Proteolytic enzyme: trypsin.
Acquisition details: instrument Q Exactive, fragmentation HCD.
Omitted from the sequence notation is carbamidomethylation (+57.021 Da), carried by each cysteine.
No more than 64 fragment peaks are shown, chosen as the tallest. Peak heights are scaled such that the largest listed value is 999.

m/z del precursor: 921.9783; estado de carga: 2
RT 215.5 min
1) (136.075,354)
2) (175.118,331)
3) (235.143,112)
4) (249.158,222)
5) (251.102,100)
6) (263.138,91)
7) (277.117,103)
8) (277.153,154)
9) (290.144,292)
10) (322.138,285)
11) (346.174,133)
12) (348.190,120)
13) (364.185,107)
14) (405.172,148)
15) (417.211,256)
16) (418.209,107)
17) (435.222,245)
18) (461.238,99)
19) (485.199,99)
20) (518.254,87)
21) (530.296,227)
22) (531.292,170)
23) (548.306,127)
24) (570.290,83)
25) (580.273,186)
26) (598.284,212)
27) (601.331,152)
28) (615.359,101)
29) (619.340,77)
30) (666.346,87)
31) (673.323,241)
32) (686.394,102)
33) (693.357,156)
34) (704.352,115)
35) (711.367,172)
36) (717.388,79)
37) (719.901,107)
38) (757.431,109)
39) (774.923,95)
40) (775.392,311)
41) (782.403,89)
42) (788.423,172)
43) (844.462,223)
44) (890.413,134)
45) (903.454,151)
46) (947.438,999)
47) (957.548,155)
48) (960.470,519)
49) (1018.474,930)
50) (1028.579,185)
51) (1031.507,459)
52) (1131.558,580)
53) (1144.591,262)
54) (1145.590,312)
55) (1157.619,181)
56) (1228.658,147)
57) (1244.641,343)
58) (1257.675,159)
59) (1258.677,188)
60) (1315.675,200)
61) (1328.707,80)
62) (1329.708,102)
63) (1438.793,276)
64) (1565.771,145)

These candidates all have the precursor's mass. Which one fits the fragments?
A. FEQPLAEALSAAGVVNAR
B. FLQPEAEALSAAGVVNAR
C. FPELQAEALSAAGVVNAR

The answer is A, FEQPLAEALSAAGVVNAR. Ion types: b and y; matched: 13 for A, 9 for B and 9 for C.

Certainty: good, 90%
Interpreted peaks: y1 (175.118); b2 (277.117); b3 (405.172); b4-NH3 (485.199); b5-NH3 (598.284); y6 (615.359); y7 (686.394); y15^2+ (719.901); y8 (757.431); y16-H2O^2+ (774.923); y9 (844.462); y10 (957.548); y11 (1028.579); y12 (1157.619); y13 (1228.658); y15 (1438.793)